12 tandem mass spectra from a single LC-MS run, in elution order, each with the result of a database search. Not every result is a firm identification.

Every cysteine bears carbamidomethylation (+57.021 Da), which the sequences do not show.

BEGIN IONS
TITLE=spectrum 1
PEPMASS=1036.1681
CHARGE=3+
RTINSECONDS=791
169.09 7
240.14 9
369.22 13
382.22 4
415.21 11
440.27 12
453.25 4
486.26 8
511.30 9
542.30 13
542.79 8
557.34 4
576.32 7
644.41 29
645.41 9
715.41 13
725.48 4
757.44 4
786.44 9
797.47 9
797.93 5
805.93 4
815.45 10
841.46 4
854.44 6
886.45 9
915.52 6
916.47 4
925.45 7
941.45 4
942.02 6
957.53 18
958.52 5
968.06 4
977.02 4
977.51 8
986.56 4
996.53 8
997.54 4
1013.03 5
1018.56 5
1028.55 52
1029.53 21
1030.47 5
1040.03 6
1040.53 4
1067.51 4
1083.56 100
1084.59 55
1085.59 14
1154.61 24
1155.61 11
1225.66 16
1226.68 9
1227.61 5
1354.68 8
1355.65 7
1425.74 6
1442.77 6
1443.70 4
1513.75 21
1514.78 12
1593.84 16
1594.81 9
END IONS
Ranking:
1) KSSSDAPAAAAAPTTDAPAAEAAPAEAAPAAEEK (99%)
Modified residues: none
Precursor error: +2.8 ppm
Taxon: Nitrosopumilus maritimus
What each peak is:
542.30  y11^2+
576.32  b6
644.41  y6
715.41  y7
757.44  b17^2+
786.44  y8
797.47  y17^2+ or b9-18
805.93  b18^2+
815.45  b9
841.46  b19^2+
886.45  b10
915.52  y9
916.47  y9 13C
957.53  b11
958.52  b11 13C
968.06  b22-18^2+
977.02  b22^2+
986.56  y10
1028.55  b12
1029.53  b12 13C
1040.03  y22^2+
1083.56  y11
1084.59  y11 13C
1154.61  y12
1155.61  y12 13C
1225.66  y13
1354.68  y14
1355.65  y14 13C
1442.77  b16
1443.70  b16 13C
1513.75  b17
1514.78  b17 13C
1593.84  y17
1594.81  y17 13C

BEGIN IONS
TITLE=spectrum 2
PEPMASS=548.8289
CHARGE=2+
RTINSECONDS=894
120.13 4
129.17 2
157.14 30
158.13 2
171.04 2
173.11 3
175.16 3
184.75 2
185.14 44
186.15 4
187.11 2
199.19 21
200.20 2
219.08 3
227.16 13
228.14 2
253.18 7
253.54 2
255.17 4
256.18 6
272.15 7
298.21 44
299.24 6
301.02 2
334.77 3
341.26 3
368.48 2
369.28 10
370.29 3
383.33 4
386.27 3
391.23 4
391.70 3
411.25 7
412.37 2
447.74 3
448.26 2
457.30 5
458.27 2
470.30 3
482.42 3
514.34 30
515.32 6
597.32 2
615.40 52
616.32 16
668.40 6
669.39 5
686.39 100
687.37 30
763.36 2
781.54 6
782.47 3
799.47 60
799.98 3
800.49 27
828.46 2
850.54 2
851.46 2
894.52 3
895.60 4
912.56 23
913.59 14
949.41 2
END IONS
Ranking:
1) AIIIATGANPR (99%)
Modified residues: none
Precursor error: +2.9 ppm
Taxon: Nitrosopumilus maritimus
What each peak is:
157.14  a2 or y1-18
175.16  y1
185.14  b2
255.17  y2-17
272.15  y2
298.21  b3
369.28  y3-17
370.29  y3-17 13C
383.33  a4
386.27  y3
411.25  b4
412.37  b4 13C
457.30  y4
458.27  y4 13C
482.42  b5
514.34  y5
515.32  y5 13C
597.32  y6-18
615.40  y6
616.32  y6 13C
668.40  y7-18
686.39  y7
687.37  y7 13C
781.54  y8-18
799.47  y8
895.60  y9-17
912.56  y9
913.59  y9 13C

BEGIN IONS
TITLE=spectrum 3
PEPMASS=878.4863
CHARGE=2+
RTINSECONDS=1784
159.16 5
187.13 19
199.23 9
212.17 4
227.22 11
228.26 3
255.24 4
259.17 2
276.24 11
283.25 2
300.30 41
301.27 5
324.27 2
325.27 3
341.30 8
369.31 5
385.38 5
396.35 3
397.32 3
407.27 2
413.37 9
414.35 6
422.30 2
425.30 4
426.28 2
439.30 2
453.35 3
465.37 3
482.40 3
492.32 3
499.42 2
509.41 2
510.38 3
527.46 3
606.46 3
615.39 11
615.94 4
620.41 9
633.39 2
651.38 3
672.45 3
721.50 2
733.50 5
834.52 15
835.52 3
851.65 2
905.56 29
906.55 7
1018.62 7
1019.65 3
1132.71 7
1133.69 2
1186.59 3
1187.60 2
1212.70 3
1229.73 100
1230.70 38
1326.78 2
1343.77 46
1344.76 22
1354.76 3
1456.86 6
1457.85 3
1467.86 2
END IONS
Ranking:
1) SVLINPNIATIQTDTR (99%)
Modified residues: none
Precursor error: +3.1 ppm
Taxon: Nitrosopumilus maritimus
What each peak is:
159.16  a2
187.13  b2
259.17  y2-17
276.24  y2
300.30  b3
385.38  a4
396.35  b4-17
413.37  b4
453.35  y8^2+
492.32  y4
499.42  a5
509.41  b5-18
510.38  b5-17
527.46  b5
606.46  b6-18
615.39  y11^2+
620.41  y5
672.45  y12^2+
721.50  b7-17
733.50  y6
834.52  y7
835.52  y7 13C
851.65  b8
905.56  y8
906.55  y8 13C
1018.62  y9
1019.65  y9 13C
1132.71  y10
1133.69  y10 13C
1212.70  y11-17
1229.73  y11
1230.70  y11 13C
1326.78  y12-17
1343.77  y12
1344.76  y12 13C
1456.86  y13
1457.85  y13 13C

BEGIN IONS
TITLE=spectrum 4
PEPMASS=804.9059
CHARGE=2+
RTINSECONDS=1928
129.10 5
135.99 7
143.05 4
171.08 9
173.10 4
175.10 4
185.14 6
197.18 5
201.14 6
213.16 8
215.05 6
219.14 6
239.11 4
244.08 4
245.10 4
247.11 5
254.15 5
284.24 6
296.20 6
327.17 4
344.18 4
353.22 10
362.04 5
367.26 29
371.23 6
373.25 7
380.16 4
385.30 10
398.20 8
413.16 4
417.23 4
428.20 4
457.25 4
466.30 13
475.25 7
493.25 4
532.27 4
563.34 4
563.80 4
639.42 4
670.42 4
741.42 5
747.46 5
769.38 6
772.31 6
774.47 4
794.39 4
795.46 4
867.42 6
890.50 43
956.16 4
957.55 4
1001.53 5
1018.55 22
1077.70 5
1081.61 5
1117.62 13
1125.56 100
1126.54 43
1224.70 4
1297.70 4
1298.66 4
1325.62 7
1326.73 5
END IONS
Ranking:
1) AVITVPAYFDDNQR (99%)
Modified residues: none
Precursor error: +1.8 ppm
Taxon: Nitrosopumilus maritimus
What each peak is:
171.08  b2
175.10  y1
284.24  b3
367.26  b4-18
385.30  b4
417.23  y3
466.30  b5-18
532.27  y4
769.38  y13^2+
794.39  y6
957.55  y7
1077.70  b10
1125.56  y9
1126.54  y9 13C
1224.70  y10
1325.62  y11
1326.73  y11 13C

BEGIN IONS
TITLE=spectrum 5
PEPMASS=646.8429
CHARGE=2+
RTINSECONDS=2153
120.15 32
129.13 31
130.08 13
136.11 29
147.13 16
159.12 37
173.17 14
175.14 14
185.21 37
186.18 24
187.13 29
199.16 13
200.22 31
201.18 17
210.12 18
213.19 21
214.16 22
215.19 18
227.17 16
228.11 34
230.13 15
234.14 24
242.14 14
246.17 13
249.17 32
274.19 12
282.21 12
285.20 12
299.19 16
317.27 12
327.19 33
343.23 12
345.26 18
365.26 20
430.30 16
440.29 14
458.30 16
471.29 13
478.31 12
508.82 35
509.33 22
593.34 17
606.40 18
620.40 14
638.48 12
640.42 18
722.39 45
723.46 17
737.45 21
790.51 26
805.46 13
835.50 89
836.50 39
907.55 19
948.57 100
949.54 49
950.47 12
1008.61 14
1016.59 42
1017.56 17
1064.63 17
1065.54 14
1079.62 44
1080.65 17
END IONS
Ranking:
1) ASSVLIEDIMSK (99%)
Modified residues: none
Precursor error: +1.5 ppm
Taxon: Nitrosopumilus maritimus
What each peak is:
129.13  y1-18
147.13  y1
159.12  b2
228.11  b3-18
234.14  y2
246.17  b3
317.27  a4
327.19  b4-18
345.26  b4
365.26  y3
430.30  a5
440.29  b5-18
458.30  b5
478.31  y4
593.34  y5
722.39  y6
723.46  y6 13C
835.50  y7
836.50  y7 13C
948.57  y8
949.54  y8 13C

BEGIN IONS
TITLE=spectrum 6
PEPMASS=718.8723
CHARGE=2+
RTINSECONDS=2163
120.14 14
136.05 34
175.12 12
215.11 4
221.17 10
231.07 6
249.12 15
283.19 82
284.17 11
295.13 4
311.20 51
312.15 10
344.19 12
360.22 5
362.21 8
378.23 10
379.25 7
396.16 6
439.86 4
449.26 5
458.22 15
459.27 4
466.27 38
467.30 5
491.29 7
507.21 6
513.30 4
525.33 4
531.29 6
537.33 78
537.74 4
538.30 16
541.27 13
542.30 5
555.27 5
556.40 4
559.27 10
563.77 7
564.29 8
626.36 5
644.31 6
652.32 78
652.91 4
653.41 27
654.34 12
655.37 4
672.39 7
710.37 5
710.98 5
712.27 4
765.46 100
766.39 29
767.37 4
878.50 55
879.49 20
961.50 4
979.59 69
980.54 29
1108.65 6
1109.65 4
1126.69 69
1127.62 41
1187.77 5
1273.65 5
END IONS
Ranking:
1) YFFTLIDAPGHR (99%)
Modified residues: none
Precursor error: +3.6 ppm
Taxon: Nitrosopumilus maritimus
What each peak is:
120.14  imm(F)
175.12  y1
283.19  a2
295.13  y2-17
311.20  b2
312.15  y2
439.86  y8^2+
449.26  y4-17
458.22  b3
459.27  b3 13C
466.27  y4
467.30  y4 13C
531.29  a4
537.33  y5
541.27  b4-18
542.30  b4-18 13C
559.27  b4
563.77  y10^2+
644.31  a5
652.32  y6
672.39  b5
765.46  y7
766.39  y7 13C
878.50  y8
879.49  y8 13C
961.50  y9-18
979.59  y9
980.54  y9 13C
1108.65  y10-18
1126.69  y10
1127.62  y10 13C
1273.65  y11

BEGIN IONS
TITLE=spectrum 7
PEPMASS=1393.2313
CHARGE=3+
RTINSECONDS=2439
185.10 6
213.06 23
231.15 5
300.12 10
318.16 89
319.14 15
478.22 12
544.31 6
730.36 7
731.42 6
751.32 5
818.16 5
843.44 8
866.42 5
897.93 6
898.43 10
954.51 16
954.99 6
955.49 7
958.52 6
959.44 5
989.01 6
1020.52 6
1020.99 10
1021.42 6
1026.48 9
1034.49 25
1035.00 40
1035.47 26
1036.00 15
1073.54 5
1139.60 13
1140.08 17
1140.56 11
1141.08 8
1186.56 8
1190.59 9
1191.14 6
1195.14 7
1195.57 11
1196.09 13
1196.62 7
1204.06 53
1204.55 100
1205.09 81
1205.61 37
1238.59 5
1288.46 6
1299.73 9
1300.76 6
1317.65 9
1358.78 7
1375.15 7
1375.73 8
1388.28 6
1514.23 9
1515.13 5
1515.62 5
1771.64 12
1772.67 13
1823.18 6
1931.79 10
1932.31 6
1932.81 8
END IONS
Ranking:
1) YKHDADLDDIINEHDLCPLEPEDYDGDNDTDGCPDS (90%)
Modified residues: only the fixed ones
Precursor error: +3.0 ppm
Taxon: Nitrosopumilus maritimus
What each peak is:
300.12  y3-18
318.16  y3
478.22  y4
544.31  b4
730.36  b6
751.32  y7
843.44  b7
866.42  y8
897.93  b15^2+
954.51  b16^2+
958.52  b8
1034.49  b17^2+
1073.54  b9
1139.60  b19^2+
1186.56  b10
1195.14  b20-18^2+
1204.55  b20^2+
1299.73  b11
1300.76  b11 13C
1771.64  y16
1772.67  y16 13C

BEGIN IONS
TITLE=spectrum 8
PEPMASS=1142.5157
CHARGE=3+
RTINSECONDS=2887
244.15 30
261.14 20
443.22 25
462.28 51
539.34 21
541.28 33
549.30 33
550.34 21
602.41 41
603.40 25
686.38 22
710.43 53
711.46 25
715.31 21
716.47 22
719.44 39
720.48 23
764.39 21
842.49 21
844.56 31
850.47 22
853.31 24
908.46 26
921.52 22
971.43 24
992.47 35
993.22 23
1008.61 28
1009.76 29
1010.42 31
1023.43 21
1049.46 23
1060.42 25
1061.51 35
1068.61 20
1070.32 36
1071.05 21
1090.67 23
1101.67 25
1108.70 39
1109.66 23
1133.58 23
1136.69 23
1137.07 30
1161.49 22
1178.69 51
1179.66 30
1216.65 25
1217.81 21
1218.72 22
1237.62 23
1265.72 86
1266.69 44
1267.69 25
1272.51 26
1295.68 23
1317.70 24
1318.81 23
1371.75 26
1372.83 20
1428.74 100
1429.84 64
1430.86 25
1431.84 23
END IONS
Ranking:
1) DGAMNFIDEHDEVHIQGMGATQGGAMGDIPGVR (60%)
2) anything else (40%)
What each peak is:
244.15  b3
541.28  y5
844.56  y8
908.46  y19^2+
1061.51  y30^3+
1136.69  p-18^3+
1218.72  b23-18^2+

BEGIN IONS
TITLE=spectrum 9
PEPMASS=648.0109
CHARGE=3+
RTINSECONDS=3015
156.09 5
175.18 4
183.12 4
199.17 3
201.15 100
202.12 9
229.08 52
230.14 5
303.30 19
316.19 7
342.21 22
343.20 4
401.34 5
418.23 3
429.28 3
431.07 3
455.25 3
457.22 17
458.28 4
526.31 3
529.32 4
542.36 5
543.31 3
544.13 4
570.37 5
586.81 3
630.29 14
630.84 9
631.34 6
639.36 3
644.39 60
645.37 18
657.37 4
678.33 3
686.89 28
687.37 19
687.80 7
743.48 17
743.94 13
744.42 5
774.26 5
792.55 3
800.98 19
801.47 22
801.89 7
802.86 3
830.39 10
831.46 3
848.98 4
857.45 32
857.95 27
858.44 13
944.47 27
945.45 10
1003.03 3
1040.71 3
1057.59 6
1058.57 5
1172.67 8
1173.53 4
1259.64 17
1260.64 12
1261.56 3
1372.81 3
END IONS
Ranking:
1) DILDILSDINSVPEDKR (99%)
Modified residues: none
Precursor error: +2.8 ppm
Taxon: Nitrosopumilus maritimus
What each peak is:
175.18  y1
201.15  a2
229.08  b2
303.30  y2
342.21  b3
418.23  y3
429.28  a4
457.22  b4
458.28  b4 13C
542.36  a5
570.37  b5
586.81  y10^2+
630.29  y11^2+
644.39  y5
645.37  y5 13C
686.89  y12^2+
743.48  y6 or y13^2+
800.98  y14^2+
830.39  y7
831.46  y7 13C
857.45  y15^2+
944.47  y8
945.45  y8 13C
1057.59  y9
1058.57  y9 13C
1172.67  y10
1173.53  y10 13C
1259.64  y11
1260.64  y11 13C
1372.81  y12

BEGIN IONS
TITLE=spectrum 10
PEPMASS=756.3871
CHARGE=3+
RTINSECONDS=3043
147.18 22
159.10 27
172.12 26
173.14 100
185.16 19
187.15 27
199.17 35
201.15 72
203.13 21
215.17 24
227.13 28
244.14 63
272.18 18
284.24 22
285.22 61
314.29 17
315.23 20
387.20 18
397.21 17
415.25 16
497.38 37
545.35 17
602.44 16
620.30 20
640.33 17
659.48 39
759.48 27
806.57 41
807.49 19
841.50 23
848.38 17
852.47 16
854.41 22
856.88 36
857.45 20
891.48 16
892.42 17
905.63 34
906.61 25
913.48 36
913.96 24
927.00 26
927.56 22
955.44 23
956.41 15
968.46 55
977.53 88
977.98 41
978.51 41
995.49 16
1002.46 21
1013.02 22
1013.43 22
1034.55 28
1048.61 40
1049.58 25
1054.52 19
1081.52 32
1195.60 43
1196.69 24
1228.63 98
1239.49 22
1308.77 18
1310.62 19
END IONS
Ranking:
1) TVDNEVGDGTTSSVVFGGTLLAK (90%)
2) SIITGDGADELFAGYNFLVHK (5%)
More than one peptide fits the precursor and some of the fragments.
Modified residues: none
Precursor error: +2.9 ppm
Taxon: Nitrosopumilus maritimus
What each peak is (first sequence):
147.18  y1
173.14  a2
201.15  b2
314.29  y3-17
545.35  y5 or b11^2+
602.44  y6
640.33  b6-18 or y13^2+
659.48  y7
806.57  y8
807.49  y8 13C
905.63  y9
906.61  y9 13C

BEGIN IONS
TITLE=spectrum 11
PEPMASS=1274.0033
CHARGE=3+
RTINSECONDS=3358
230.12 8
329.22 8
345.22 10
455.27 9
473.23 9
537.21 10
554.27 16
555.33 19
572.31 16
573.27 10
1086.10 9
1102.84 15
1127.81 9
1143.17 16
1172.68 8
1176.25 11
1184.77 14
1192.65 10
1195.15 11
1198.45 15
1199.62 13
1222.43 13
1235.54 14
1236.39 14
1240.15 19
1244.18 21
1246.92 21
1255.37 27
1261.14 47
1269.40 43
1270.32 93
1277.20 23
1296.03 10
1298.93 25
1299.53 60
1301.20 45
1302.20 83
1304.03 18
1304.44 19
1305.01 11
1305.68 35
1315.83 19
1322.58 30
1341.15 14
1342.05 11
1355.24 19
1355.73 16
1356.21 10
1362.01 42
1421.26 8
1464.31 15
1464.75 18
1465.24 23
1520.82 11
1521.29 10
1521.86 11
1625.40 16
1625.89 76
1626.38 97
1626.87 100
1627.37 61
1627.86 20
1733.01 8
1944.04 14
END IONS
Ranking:
1) GSVTQVPILSMPSDDITHPIPDLTGYITEGQIVLGR (60%)
2) anything else (40%)
What each peak is:
345.22  y3 or b4
455.27  b5-18
473.23  b5
554.27  b6-18
555.33  b6-17
572.31  b6
1192.65  b12-18
1255.37  y35^3+
1305.68  y12

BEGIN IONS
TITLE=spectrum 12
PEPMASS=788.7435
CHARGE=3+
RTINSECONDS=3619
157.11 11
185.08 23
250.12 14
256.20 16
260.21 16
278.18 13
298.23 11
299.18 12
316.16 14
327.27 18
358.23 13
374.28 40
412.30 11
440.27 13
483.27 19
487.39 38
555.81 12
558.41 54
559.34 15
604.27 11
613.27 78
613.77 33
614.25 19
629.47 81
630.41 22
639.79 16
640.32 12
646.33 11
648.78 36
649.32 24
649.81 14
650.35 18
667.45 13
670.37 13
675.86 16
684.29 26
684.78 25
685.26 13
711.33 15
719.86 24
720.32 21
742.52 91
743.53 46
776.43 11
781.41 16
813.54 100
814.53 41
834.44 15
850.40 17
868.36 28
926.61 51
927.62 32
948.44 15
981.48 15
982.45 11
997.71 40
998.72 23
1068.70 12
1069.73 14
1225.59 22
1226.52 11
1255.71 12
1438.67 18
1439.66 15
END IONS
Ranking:
1) NYKEDMSLEDAAALAIAAINLK (99%)
Modified residues: none
Precursor error: +1.9 ppm
Taxon: Nitrosopumilus maritimus
What each peak is:
250.12  a2
260.21  y2
278.18  b2
374.28  y3
487.39  y4
555.81  b9^2+
558.41  y5
559.34  y5 13C
613.27  b10^2+
629.47  y6
630.41  y6 13C
639.79  b11-18^2+
648.78  b11^2+
684.29  b12^2+
719.86  b13^2+
742.52  y7
743.53  y7 13C
776.43  b14^2+
781.41  b6
813.54  y8
814.53  y8 13C
850.40  b7-18
868.36  b7
926.61  y9
927.62  y9 13C
981.48  b8
982.45  b8 13C
997.71  y10
998.72  y10 13C
1068.70  y11
1225.59  b10
1226.52  b10 13C
1438.67  b13
1439.66  b13 13C

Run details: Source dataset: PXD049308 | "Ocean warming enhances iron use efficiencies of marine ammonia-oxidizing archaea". Sample species: Nitrosopumilus maritimus SCM1. The study asks how growth temperature and iron availability interact to shape iron requirements and iron use efficiency in the marine ammonia-oxidizing archaeon Nitrosopumilus maritimus SCM1. Cultures were grown at 23, 27 and 32 °C under low-iron (250 nM) and high-iron (1.25 µM) conditions, and whole-cell proteomes were compared. Sample conditions: strain: SCM1; material: whole cells; medium: trace metal clean medium with 1 mM ammonia. The protease here was trypsin. Mass spectrometer: Orbitrap Fusion. Low-resolution MS/MS; allow 0.5 m/z on fragment masses.